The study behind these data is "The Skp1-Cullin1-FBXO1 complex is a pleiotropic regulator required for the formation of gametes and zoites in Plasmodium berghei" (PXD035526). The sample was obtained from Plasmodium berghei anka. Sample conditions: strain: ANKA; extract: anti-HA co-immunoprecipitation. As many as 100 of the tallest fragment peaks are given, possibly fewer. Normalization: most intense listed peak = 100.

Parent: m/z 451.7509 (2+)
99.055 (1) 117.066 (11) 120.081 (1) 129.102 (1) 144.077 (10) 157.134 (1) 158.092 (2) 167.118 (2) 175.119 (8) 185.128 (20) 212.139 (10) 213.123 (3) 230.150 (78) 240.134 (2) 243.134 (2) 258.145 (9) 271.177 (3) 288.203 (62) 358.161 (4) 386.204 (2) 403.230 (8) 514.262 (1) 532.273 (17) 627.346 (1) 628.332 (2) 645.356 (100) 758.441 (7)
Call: KEIEN[+0.9840]LR (prob. 0.99)
Modifications: deamidation on N5
Chemical formula: C38H67N11O14
Mass error: +0.4 ppm
Share of listed intensity explained: 82%
Bonds covered: 5 of 6
Precursor neutral mass: 901.487 Da
Labelled peaks:
mz,ion
645.356,y5
230.150,a2
288.203,y2
532.273,y4
258.145,b2
403.230,y3
175.119,y1
358.161,int(IEN[+0.9840])
271.177,y2-NH3
628.332,y5-NH3
386.204,y3-NH3
240.134,b2-H2O
158.092,y1-NH3
243.134,int(EI)
514.262,y4-H2O
627.346,y5-H2O